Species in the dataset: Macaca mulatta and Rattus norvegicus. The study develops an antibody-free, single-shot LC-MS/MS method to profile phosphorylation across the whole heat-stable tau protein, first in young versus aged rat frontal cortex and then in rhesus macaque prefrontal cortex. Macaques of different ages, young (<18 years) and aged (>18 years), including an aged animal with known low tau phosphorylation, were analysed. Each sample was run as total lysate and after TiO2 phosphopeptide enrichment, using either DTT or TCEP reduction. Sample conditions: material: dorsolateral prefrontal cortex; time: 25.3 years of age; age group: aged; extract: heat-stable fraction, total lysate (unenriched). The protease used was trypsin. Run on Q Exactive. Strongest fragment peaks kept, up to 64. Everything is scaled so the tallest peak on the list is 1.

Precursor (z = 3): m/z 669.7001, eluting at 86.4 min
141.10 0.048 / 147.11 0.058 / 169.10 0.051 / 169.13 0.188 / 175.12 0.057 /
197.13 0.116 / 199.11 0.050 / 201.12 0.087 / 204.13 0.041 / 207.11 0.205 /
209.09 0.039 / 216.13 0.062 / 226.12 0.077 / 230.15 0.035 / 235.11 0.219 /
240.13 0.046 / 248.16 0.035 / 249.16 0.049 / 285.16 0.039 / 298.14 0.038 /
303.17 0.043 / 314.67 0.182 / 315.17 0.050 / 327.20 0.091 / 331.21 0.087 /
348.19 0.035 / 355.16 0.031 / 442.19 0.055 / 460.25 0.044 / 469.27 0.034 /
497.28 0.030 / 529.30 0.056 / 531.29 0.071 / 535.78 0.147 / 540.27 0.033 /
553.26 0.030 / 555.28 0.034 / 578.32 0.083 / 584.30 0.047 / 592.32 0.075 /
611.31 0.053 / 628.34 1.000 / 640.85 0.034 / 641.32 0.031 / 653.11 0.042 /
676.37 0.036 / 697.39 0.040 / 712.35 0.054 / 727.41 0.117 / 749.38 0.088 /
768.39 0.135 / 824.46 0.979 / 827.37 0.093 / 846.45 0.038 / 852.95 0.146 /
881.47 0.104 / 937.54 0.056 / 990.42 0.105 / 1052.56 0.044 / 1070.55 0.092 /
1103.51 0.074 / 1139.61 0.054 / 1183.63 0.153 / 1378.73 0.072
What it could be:
- SSKPTKPAASDLPVPAEGVR	confident, 98%
Chemical formula: C87H147N25O29
Calculated monoisotopic mass: 2006.0797 Da
Precursor mass error: -0.6 ppm
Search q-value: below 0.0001
Precursor neutral mass: 2006.078 Da
Stretches of unproven order: S1-K3, P4-K6, P7-A9, S10-D11, G18-V19
Interpreted peaks: int(PA-CO) 141.10, int(PA) 169.10, int(PV-CO) 169.13, y1 175.12, int(PV) 197.13, int(PT) 199.11, int(SK) 216.13, int(TK) 230.15, int(PAA) 240.13, b3-H2O 285.16, int(PAE) 298.14, b3 303.17, y6(2+) 314.67, int(KPT) 327.20, y3 331.21, int(PAEG) 355.16, int(PAASD) 442.19, y4 460.25, y5 531.29, b11(2+) 535.78, int(PAASDL) 555.28, b12(2+) 592.32, y6-NH3 611.31, y6 628.34, b13(2+) 640.85, y7 727.41, y8 824.46, y9 937.54, b11 1070.55, y11 1139.61, b12 1183.63, y14 1378.73